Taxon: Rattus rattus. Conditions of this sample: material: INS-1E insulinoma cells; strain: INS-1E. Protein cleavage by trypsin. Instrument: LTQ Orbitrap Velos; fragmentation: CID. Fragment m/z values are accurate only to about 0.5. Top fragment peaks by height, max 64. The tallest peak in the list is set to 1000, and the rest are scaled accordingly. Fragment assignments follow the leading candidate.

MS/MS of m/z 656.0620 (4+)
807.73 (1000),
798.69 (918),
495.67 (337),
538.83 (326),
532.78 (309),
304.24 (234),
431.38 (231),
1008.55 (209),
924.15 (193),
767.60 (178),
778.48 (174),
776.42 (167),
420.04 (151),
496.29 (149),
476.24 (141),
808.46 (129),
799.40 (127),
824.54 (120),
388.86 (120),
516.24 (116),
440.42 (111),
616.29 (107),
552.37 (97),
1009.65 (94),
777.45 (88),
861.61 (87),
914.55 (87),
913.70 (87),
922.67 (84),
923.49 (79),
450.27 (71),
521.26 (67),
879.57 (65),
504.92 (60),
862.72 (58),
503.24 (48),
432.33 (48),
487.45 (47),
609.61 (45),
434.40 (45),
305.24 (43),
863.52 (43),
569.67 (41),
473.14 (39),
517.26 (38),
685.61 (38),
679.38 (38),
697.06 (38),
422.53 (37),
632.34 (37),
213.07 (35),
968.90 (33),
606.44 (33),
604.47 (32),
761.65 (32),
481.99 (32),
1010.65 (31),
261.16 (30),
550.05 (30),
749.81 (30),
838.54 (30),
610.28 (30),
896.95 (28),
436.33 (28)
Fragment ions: 304.24 y2; 388.86 y6²⁺; 440.42 b5²⁺; 516.24 y4; 517.26 y4 isotope; 521.26 b2; 538.83 y13³⁺; 552.37 y9²⁺; 632.34 b3-H2O; 679.38 y5; 776.42 y6; 777.45 y6 isotope; 778.48 b4; 807.73 y13²⁺; 824.54 b11²⁺; 879.57 b5; 913.70 y15-H2O²⁺; 914.55 b13-H2O²⁺; 922.67 y15²⁺; 1008.55 b6; 1009.65 b6 isotope
Interpretation: (itraq8)-DTEQTEPEQREPTPYPDER (confidence 99%)
Modified residues: an iTRAQ 8-plex tag on the N-terminus; Calculated mass: 2620.2196 Da; Precursor mass error: -0.3 ppm; Cleavages seen: 10 of 18; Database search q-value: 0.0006; Observed mass: 2620.219 Da; Residues whose order the peaks leave open: D1-T2, E3-Q4, P7-R10, P12-T13, P16-D17, E18-R19